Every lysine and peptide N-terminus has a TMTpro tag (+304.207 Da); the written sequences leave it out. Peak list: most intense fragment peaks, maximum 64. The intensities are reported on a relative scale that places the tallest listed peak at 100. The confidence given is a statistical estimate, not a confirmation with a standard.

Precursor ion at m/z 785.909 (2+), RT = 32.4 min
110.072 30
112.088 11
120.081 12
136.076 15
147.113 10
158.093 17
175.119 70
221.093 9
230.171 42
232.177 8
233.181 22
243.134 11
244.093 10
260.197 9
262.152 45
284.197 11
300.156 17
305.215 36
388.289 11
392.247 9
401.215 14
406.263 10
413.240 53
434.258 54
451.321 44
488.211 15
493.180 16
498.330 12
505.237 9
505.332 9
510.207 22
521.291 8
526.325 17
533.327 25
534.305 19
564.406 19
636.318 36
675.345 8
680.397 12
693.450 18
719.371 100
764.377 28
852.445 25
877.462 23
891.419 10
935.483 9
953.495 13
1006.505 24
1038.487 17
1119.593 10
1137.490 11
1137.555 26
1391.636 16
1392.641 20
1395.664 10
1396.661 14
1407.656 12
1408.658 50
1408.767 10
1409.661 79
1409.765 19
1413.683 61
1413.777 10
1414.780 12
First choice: EVFGDTLNESR [confident, 99%]
Theoretical neutral mass: 1569.7959 Da
Share of listed intensity explained: 37%
Cleavages seen: 8 of 10
Observed mass: 1569.803 Da
Explained peaks:
imm. R-NH3	112.088
imm. F	120.081
y1-NH3	158.093
y1	175.119
y2	262.152
cleaved tag	305.215
a1	406.263
b1	434.258
y4-NH3	488.211
y4	505.237
a2	505.332
b2	533.327
b3	680.397
y6	719.371
b5	852.445
y8	891.419
b6-H2O	935.483
b6	953.495
y9	1038.487
y10	1137.555
Likely also present: SEDQIELK (2+, m/z 785.46): y1 451.321, b2 521.291, y2 564.406, b3 636.318, y3 693.450, b4 764.377, b5 877.462, b6 1006.505, b7 1119.593

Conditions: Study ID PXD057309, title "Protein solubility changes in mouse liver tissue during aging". The specimen is from Mus musculus. Recorded for this sample: run type: fraction series; material: liver; fraction: 22. Proteins were proteolysed with trypsin. The mass spectrometer used was Orbitrap Exploris 480, with HCD as the fragmentation method.